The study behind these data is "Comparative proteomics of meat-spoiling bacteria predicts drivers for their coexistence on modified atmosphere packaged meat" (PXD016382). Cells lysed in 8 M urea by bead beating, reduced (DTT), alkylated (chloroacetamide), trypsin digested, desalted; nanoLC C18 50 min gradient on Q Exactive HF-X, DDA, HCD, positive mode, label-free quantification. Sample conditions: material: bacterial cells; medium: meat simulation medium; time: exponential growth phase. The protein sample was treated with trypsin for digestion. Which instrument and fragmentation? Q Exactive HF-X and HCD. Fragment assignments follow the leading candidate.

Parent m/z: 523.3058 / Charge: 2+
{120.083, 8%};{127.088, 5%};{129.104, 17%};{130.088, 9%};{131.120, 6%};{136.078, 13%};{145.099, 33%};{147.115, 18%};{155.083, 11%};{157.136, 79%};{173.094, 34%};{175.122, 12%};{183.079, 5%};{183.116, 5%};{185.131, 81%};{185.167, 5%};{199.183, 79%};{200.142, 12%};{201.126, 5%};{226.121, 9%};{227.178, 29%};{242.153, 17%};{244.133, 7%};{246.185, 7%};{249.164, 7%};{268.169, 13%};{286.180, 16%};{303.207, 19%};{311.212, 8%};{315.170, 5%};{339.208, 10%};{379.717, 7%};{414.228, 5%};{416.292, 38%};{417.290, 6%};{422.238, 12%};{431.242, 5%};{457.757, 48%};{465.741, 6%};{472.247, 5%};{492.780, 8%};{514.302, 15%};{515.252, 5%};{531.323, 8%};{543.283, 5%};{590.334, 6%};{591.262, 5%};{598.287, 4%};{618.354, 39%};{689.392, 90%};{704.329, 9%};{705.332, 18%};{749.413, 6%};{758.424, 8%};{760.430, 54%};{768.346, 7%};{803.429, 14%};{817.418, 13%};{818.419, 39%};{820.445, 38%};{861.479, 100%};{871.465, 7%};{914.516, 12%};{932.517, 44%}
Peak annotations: [(147.115, "y1+ +K"), (246.185, "y2+ +V"), (303.207, "y3+ +G"), (416.292, "y4+ +L"), (531.323, "y5+ +D"), (618.354, "y6+ +S"), (689.392, "y7+ +A"), (760.430, "y8+ +A"), (861.479, "y9+ +T"), (431.242, "y9++"), (932.517, "y10+ +A"), (185.131, "b2+ +IA"), (286.180, "b3+ +T"), (129.104, "y1-H2O+"), (130.088, "y1-NH3+"), (422.238, "y9-H2O++"), (457.757, "y10-H2O++"), (268.169, "b3-H2O+"), (339.208, "b4-H2O+"), (157.136, "a2+"), (514.302, "prec-H2O++"), (145.099, "int(AT-CO)"), (155.083, "int(AT-H2O)"), (173.094, "int(AT)"), (226.121, "int(ATA-H2O)"), (244.133, "int(ATA)"), (315.170, "int(ATAA)")]
Best match: IATAASDLGVK 0.99
Elemental formula: C45H80N12O16
Intensity explained: 65%
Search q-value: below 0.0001
Neutral mass: 1044.597 Da
Stretches of unproven order: none